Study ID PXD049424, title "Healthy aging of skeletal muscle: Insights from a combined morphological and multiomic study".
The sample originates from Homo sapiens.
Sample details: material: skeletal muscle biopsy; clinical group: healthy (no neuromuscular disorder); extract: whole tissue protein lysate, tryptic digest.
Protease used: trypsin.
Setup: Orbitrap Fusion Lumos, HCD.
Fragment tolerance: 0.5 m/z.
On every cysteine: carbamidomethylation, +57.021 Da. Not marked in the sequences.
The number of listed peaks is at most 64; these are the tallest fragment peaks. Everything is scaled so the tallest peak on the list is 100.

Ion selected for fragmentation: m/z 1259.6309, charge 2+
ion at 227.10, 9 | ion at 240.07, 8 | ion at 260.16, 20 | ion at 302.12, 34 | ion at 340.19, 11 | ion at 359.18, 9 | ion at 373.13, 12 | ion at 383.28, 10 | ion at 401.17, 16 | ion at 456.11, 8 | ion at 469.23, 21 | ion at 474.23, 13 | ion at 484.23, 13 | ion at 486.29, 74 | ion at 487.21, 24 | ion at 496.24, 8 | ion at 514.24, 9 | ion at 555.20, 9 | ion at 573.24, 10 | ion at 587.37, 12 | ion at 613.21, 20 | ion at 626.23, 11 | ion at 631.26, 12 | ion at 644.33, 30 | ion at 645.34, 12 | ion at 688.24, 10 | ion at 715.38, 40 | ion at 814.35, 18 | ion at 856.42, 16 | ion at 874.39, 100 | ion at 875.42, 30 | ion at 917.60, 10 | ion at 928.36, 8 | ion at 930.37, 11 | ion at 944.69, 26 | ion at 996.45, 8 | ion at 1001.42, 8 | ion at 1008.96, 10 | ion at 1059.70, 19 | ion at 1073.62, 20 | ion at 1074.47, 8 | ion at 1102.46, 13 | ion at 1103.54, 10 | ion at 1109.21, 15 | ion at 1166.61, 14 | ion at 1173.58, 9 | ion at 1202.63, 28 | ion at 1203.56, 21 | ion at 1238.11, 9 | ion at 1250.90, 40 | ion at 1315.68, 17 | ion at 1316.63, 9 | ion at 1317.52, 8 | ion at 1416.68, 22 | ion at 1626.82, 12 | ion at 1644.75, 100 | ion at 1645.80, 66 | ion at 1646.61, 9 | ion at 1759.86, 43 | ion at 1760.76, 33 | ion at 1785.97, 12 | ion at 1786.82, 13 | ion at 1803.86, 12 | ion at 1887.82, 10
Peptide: SVDVTEKDPMTLECVVAGTPELK
ID confidence: confident, 99%
Runners-up: nothing close
Modified residues: only the fixed ones
Theoretical neutral mass: 2517.2342 Da
Precursor mass error: +5.2 ppm
Share of listed intensity explained: 84%
Bond coverage: 17 of 22
Protein match: Titin (TTN, Q8WZ42)
Neutral mass: 2517.247 Da
Annotated peaks: 260.16 -> y(2) | 486.29 -> y(4) | 587.37 -> y(5) | 644.33 -> y(6) | 715.38 -> y(7) | 814.35 -> y(8) | 1073.62 -> y(10) | 1202.63 -> y(11) | 1315.68 -> y(12) | 1416.68 -> y(13) | 1644.75 -> y(15) | 1759.86 -> y(16) | 1887.82 -> y(17) | 944.69 -> y(17)^2 | 1008.96 -> y(18)^2 | 1059.70 -> y(19)^2 | 1109.21 -> y(20)^2 | 1166.61 -> y(21)^2 | 302.12 -> b(3) | 401.17 -> b(4) | 631.26 -> b(6) | 874.39 -> b(8) | 1102.46 -> b(10) | 1203.56 -> b(11) | 1316.63 -> b(12) | 1803.86 -> b(16) | 469.23 -> y(4)-NH3 | 1626.82 -> y(15)-H2O | 383.28 -> b(4)-H2O | 484.23 -> b(5)-H2O | 613.21 -> b(6)-H2O | 856.42 -> b(8)-H2O | 373.13 -> a(4) | 474.23 -> a(5) | 1250.90 -> parent-H2O^2 | 487.21 -> y(4) 13C | 645.34 -> y(6) 13C | 875.42 -> b(8) 13C | 1103.54 -> b(10) 13C | 1317.52 -> b(12) 13C | 1645.80 -> y(15) 13C | 1760.76 -> y(16) 13C